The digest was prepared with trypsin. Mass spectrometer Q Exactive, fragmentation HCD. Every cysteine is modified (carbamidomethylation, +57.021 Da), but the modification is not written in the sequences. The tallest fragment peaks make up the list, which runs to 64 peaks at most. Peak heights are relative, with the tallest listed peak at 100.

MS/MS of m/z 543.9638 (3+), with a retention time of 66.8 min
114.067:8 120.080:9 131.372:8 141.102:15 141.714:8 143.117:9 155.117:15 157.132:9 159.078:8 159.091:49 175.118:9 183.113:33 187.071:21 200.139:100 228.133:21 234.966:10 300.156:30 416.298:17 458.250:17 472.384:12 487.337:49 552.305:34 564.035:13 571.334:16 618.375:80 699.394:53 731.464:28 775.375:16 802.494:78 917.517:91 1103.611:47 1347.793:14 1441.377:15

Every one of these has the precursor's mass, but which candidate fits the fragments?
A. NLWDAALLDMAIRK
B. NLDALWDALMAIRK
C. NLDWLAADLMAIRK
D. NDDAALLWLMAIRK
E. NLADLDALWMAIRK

Answer: B
The number of matched b and y ions is 4 for A, 9 for B, 6 for C, 4 for D and 6 for E.

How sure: firm
Assigned peaks: 416.298 is y3 | 487.337 is y4 | 618.375 is y5 | 731.464 is y6 | 802.494 is y7 | 917.517 is y8 | 1103.611 is y9 | 552.305 is y9^2 | 228.133 is b2 | 200.139 is a2 | 187.071 is internal DA | 300.156 is internal LDA | 159.091 is immonium W